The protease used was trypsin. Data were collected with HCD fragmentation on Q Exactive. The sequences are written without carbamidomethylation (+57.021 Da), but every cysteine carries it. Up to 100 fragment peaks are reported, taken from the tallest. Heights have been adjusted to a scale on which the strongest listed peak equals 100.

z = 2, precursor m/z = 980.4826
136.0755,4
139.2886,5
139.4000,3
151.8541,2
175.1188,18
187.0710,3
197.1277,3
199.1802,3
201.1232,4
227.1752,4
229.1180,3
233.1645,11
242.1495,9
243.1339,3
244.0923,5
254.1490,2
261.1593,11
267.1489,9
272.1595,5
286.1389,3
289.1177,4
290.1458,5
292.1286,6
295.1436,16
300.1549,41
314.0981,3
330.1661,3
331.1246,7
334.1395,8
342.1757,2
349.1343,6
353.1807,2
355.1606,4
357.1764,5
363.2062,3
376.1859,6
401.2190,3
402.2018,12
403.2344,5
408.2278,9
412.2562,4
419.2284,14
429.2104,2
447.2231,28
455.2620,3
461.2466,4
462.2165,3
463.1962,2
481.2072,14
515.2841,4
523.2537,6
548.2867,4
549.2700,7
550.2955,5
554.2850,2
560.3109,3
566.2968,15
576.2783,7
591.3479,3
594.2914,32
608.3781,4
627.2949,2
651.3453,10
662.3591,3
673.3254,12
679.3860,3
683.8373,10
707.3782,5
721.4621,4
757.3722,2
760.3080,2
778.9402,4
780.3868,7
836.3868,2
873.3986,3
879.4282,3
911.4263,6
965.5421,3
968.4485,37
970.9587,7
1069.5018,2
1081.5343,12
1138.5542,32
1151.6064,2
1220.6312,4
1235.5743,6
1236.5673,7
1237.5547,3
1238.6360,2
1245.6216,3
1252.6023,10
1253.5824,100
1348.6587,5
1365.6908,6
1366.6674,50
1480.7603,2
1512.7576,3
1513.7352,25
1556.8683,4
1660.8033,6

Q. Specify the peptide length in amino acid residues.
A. Residue count: 17.

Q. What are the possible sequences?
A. ADIFFIN(deam)GLGMETFLDR - 99%

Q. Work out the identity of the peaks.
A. 175.1188 -> y1, 290.1458 -> y2, 403.2344 -> y3, 550.2955 -> y4, 651.3453 -> y5, 780.3868 -> y6, 911.4263 -> y7, 968.4485 -> y8, 1081.5343 -> y9, 1138.5542 -> y10, 1253.5824 -> y11, 627.2949 -> y11^2+, 1366.6674 -> y12, 683.8373 -> y12^2+, 1513.7352 -> y13, 757.3722 -> y13^2+, 1660.8033 -> y14, 187.0710 -> b2, 300.1549 -> b3, 447.2231 -> b4, 594.2914 -> b5, 707.3782 -> b6, 879.4282 -> b8, 1235.5743 -> y11-H2O, 1348.6587 -> y12-H2O, 429.2104 -> b4-H2O, 576.2783 -> b5-H2O, 272.1595 -> a3, 419.2284 -> a4, 566.2968 -> a5, 679.3860 -> a6, 201.1232 -> internal DI-CO, 229.1180 -> internal DI, 233.1645 -> internal IF-CO, 261.1593 -> internal IF, 267.1489 -> internal FF-CO, 286.1389 -> internal IN(deam)G, 295.1436 -> internal FF, 376.1859 -> internal DIF, 408.2278 -> internal IFF, 523.2537 -> internal DIFF, 1236.5673 -> y11-H2O isotope

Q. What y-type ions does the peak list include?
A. y1, y2, y3, y4, y5, y6, y7, y8, y9, y10, y11, y12, y13 and y14.

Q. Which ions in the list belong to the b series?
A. b2, b3, b4, b5, b6 and b8.

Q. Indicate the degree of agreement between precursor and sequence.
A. The calculated m/z equals 980.4797; accordingly, the error equals +3.0 ppm.